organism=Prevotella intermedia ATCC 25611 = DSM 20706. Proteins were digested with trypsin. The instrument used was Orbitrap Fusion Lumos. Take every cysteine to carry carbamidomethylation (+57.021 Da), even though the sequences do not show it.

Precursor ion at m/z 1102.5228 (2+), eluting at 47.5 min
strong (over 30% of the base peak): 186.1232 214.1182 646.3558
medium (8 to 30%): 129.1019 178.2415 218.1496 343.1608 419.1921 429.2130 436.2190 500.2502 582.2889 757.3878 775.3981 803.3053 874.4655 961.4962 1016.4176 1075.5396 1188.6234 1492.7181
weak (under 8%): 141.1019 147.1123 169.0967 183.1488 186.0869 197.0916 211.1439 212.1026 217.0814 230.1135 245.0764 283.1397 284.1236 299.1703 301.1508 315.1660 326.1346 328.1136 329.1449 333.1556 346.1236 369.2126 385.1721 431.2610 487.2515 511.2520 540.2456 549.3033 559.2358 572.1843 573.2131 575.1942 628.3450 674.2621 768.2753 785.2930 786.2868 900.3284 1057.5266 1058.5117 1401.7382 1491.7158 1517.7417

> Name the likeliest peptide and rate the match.
NVETDEDNVINSVEPLW[+31.9898]AK
How sure: high

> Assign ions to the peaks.
147.1123,y1
218.1496,y2
436.2190,y3
549.3033,y4
646.3558,y5
775.3981,y6
874.4655,y7
961.4962,y8
1075.5396,y9
1188.6234,y10
1401.7382,y12
214.1182,b2
343.1608,b3
559.2358,b5
803.3053,b7
1016.4176,b9
129.1019,y1-18
419.1921,y3-17
757.3878,y6-18
1057.5266,y9-18
1058.5117,y9-17
197.0916,b2-17
326.1346,b3-17
785.2930,b7-18
900.3284,b8-17
186.1232,a2
315.1660,a3
183.1488,int. PL-28
211.1439,int. PL
217.0814,int. TD
245.0764,int. DE
283.1397,int. NSV-18
301.1508,int. NSV
328.1136,int. ETD-18
329.1449,int. DNV
346.1236,int. ETD
429.2130,int. PLW[+31.9898]
500.2502,int. PLW[+31.9898]A

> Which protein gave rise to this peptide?
Chaperone protein HtpG (CTI18_12385, A0A2G8I880), residues 213 to 231; the same sequence is also encoded elsewhere (other genes: 10).